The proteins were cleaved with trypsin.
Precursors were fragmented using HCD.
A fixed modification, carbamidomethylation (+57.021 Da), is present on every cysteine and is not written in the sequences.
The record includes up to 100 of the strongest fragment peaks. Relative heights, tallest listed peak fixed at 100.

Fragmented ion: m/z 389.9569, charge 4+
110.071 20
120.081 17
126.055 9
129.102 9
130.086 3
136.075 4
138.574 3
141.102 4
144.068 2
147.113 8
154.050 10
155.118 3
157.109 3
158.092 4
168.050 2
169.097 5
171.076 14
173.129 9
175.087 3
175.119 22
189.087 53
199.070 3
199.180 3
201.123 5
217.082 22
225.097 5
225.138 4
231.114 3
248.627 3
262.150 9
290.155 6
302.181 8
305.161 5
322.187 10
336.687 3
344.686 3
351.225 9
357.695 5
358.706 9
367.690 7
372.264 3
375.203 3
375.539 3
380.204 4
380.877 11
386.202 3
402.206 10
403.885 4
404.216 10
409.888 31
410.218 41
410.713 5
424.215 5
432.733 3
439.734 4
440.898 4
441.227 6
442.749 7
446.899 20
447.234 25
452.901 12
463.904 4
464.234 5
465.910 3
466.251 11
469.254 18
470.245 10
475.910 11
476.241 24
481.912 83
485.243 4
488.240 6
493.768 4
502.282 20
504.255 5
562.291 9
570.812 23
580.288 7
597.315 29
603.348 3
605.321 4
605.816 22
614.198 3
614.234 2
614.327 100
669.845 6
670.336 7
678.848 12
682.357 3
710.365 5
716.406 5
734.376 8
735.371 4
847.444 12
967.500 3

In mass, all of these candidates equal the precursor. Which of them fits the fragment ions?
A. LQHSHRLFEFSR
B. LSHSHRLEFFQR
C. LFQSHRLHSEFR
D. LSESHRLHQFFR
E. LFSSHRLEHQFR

Result: D, LSESHRLHQFFR.

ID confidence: 99%
Fragment annotation:
110.071: imm H
120.081: imm F
157.109: y1-H2O+
158.092: y1-NH3+
173.129: a2+
175.119: y1+
189.087: int(SE-CO)
199.070: int(SE-H2O)
201.123: b2+
217.082: int(SE)
225.097: int(SH)
305.161: y2-NH3+
322.187: y2+
367.690: y5++
380.877: y8+++
409.888: y9+++
410.218: y9+++ M+1
452.901: y10+++
469.254: y3+
481.912: y11+++
493.768: y7-NH3++
502.282: y7++
570.812: y8++
580.288: y4-NH3+
597.315: y4+
605.321: y9-H2O++
605.816: y9-NH3++
614.327: y9++
669.845: y10-H2O++
670.336: y10-NH3++
678.848: y10++
734.376: y5+